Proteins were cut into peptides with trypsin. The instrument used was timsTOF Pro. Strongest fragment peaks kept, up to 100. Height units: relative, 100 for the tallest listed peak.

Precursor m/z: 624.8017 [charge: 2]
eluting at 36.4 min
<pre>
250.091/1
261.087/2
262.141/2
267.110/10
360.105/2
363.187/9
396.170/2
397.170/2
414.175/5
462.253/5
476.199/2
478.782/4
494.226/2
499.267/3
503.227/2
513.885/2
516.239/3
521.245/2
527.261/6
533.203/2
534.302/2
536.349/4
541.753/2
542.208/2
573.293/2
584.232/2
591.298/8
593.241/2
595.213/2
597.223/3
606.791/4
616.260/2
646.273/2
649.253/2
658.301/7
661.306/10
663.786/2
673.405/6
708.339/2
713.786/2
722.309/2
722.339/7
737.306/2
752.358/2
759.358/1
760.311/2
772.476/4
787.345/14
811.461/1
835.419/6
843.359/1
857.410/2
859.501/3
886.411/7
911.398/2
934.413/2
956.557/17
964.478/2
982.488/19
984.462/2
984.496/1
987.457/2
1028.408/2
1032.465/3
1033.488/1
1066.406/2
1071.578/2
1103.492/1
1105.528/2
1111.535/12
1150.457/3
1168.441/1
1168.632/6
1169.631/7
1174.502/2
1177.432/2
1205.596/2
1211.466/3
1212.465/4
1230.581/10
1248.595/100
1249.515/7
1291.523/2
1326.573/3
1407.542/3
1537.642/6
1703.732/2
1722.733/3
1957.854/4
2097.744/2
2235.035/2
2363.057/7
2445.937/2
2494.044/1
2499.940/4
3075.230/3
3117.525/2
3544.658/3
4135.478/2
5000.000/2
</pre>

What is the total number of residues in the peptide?
10 residues.

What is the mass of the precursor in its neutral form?
(m/z − 1.00728) × 2 = 1247.589 Da.

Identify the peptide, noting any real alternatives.
HEFIMEVTDK
Match confidence: almost certain

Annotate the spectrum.
262.141 (y2), 267.110 (b2), 363.187 (y3), 396.170 (b3-H2O), 414.175 (b3), 462.253 (y4), 499.267 (a4), 521.245 (internal EFIM), 527.261 (b4), 573.293 (y5-H2O), 591.298 (y5), 658.301 (b5), 722.339 (y6), 787.345 (b6), 835.419 (y7), 886.411 (b7), 964.478 (y8-H2O), 982.488 (y8), 987.457 (b8), 1111.535 (y9), 1248.595 (parent)

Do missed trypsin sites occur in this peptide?
Missed sites: 0.

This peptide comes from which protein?
UTP--glucose-1-phosphate uridylyltransferase (EDS130_LOCUS694, A0A814KU33, Adineta ricciae), residues 281 to 290 (other genes whose proteins hold it: 3).

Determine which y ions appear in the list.
y2, y3, y4, y5, y6, y7, y8 and y9.